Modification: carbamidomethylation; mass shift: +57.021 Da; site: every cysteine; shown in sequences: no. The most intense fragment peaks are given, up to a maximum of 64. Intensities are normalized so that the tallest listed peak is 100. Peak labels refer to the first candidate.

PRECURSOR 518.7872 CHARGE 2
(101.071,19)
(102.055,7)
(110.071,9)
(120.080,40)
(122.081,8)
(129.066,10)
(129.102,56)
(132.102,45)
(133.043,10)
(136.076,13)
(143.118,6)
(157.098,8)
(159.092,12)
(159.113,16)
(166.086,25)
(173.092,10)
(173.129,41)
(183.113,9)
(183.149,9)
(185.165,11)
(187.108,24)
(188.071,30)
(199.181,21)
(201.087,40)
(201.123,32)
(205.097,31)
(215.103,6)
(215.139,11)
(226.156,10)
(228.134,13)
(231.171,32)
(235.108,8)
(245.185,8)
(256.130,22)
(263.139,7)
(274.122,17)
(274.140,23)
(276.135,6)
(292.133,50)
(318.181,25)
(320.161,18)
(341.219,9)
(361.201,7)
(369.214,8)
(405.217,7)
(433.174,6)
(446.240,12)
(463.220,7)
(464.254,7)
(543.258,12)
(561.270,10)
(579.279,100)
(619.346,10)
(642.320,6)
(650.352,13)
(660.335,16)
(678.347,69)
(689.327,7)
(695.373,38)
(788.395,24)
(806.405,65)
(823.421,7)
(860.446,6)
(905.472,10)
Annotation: 101.07 is immonium Q; 120.08 is immonium F; 132.10 is y1; 231.17 is y2; 341.22 is y3-H2O; 446.24 is b4-H2O; 463.22 is int(FTDV); 464.25 is b4; 561.27 is b5-H2O; 579.28 is b5; 650.35 is a6; 660.34 is b6-H2O; 678.35 is b6; 788.40 is b7-H2O; 806.41 is b7; 905.47 is b8
Putative peptide: KSFTDVQVL
Certainty: very strong
Chemical formula: C47H77N11O15; Theoretical neutral mass: 1035.5601 Da; Mass error: -0.2 ppm; Intensity explained: 38%; Backbone bonds with an ion: 5 of 8; Source protein: Probable ATP-dependent RNA helicase DDX55 homolog (ZK512.2, P34640); Location: 30-38; Measured neutral mass: 1035.560 Da; Order not shown by the fragments: K1-T4

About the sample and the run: Sample species: Caenorhabditis elegans. The digestion used chymotrypsin.